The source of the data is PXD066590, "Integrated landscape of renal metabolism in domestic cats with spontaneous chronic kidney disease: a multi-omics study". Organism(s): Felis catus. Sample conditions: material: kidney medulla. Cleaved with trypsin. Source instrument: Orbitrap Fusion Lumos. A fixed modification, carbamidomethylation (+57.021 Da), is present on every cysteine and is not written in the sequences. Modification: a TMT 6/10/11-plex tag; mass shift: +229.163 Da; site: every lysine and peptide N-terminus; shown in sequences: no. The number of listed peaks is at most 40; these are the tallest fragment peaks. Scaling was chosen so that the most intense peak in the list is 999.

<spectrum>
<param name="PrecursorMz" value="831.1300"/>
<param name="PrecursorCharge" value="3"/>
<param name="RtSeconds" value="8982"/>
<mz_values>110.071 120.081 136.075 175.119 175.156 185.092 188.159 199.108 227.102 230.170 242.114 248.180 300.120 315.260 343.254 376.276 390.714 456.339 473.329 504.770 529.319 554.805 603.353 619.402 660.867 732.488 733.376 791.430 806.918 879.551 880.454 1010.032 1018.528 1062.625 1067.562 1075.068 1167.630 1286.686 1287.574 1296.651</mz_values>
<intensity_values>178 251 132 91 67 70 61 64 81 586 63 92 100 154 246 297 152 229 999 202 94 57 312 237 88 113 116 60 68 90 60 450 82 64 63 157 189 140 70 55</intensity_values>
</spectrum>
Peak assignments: 120.081 -> F immonium, 136.075 -> Y immonium, 230.170 -> tag ion, 315.260 -> a1, 343.254 -> b1, 376.276 -> y1, 456.339 -> b2, 473.329 -> y2, 529.319 -> y5-NH3²⁺, 603.353 -> y6²⁺, 619.402 -> b3, 660.867 -> y7²⁺, 732.488 -> b4, 733.376 -> internal EDMK, 806.918 -> y9²⁺, 879.551 -> b5, 880.454 -> y10²⁺, 1010.032 -> b12²⁺, 1018.528 -> y12²⁺, 1075.068 -> y13²⁺, 1286.686 -> b8
Peptide call: ILYLFYEDMKEDPK (confidence 0.95); ILYIFYEDMKEDPK (confidence 0.05)
The sequence fits with Ile and with Leu.
Modifications: only the fixed ones | Calculated mass: 2490.3689 Da | Neutral mass: 2490.368 Da | Residues whose order the peaks leave open: Y6-E7, M9-D12